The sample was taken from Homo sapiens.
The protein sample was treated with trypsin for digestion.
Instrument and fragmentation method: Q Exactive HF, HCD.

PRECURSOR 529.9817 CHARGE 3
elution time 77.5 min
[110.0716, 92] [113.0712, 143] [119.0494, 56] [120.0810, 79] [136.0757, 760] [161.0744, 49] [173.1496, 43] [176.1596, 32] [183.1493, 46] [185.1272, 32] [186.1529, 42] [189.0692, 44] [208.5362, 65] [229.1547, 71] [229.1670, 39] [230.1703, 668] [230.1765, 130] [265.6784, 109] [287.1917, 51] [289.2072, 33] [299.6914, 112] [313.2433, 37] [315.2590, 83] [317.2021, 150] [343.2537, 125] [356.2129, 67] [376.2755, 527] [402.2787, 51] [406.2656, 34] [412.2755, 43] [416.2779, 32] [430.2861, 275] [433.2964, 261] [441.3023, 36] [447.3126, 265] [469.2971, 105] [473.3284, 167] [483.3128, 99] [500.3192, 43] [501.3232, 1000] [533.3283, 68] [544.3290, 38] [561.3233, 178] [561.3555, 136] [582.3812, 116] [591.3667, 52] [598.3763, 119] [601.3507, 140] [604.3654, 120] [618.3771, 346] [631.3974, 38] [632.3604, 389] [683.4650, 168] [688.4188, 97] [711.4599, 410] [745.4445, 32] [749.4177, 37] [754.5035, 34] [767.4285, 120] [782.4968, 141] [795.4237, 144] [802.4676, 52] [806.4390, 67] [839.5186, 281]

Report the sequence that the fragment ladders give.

A precursor at m/z 529.9817 with charge 3+ means a neutral mass of 1586.923 Da.

y ladder, starting at 19.018 for water plus a proton, read from the C-terminus:
y1 376.2755: +357.2577 = K(+229.16)
y2 447.3126: +71.0371 = A
y3 561.3555: +114.0429 = N
y4 618.3771: +57.0216 = G
y5 749.4177: +131.0406 = M
y6 806.4390: +57.0213 = G
Remaining mass between the last y ion and MH+: 781.49 = a gap of unknown composition

The b series goes from the N-terminus, and its starting value is a proton (1.007):
b1 343.2537: +342.2464 = L/I with the terminal +229.16
b2 430.2861: +87.0324 = S
b3 501.3232: +71.0371 = A
b4 598.3763: +97.0531 = P
b5 711.4599: +113.0836 = L/I
b6 782.4968: +71.0369 = A
b7 839.5186: +57.0218 = G

Matched to (tmt)-LSAPLAGMGNAK(tmt), 1586.922 Da calc. Caveat: nothing in these steps tells L from I.

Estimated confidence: almost certain
Fragment matches:
161.0744  int(GM-28)
185.1272  int(LA)
189.0692  int(GM)
230.1703  intact tag
315.2590  a1
343.2537  b1
376.2755  y1
412.2755  b2-18
430.2861  b2
447.3126  y2
473.3284  a3
483.3128  b3-18
501.3232  b3
544.3290  y3-17
561.3555  y3
598.3763  b4
601.3507  y4-17
618.3771  y4
683.4650  a5
711.4599  b5
749.4177  y5
754.5035  a6
782.4968  b6
806.4390  y6
839.5186  b7
Probably mixed in: (tmt)-SPFAYYTPGK(tmt) (3+, m/z 530.30): y2 433.2964, b3 561.3233, y4 631.3974, b4 632.3604, b5 795.4237